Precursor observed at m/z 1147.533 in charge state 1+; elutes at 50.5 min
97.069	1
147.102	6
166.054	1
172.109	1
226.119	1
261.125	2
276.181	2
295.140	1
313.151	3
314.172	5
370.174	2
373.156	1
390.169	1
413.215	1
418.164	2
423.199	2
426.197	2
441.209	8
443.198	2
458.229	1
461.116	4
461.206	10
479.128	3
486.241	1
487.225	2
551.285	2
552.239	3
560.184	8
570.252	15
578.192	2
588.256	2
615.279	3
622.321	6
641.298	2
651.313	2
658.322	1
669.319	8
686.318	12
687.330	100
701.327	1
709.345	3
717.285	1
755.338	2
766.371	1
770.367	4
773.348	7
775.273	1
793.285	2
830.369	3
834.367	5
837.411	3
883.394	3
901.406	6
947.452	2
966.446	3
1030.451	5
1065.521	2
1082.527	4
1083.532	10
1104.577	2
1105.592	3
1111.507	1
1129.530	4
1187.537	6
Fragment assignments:
y8	687.330
y9	834.367
y10	947.452
b3	314.172
b4	461.206
b6	615.279
b7	686.318
b8	773.348
b9	830.369
b10	901.406
b11	1030.451
y8-H2O	669.319
y9-CH4SO	770.367
b6-CH4SO	551.285
b7-CH4SO	622.321
b8-H2O	755.338
b9-CH4SO	766.371
b10-CH4SO	837.411
b10-H2O	883.394
b11-CH4SO	966.446
a7	658.322
parent-CH4SO	1083.532
parent-H2O	1129.530
int. PGA	226.119
int. LM(+15.99)	261.125
int. PGAS	313.151
int. PGASG	370.174
int. M(+15.99)PGA	373.156
int. ELM(+15.99)	390.169
int. PGASGA	441.209
int. ELM(+15.99)P	487.225
Match: AELM(+15.99)PGASGAEV (0.99)
Chemical formula: C47H78N12O19S | Intensity explained: 71% | Bond coverage: 9 of 11 | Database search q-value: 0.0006 | Organism: Homo sapiens | Measured neutral mass: 1146.526 Da

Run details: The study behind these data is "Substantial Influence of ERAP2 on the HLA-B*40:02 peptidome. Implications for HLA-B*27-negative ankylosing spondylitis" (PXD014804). organism=Homo sapiens. The sample: strain: HMy2.C1R transfected with HLA-B*40:02; material: B lymphoblastoid cells; extract: HLA class I-bound peptides (W6/32 immunoaffinity, acid elution). The peptides under study were measured in the absence of a protease digestion step. Mass spectrometer Q Exactive, fragmentation HCD.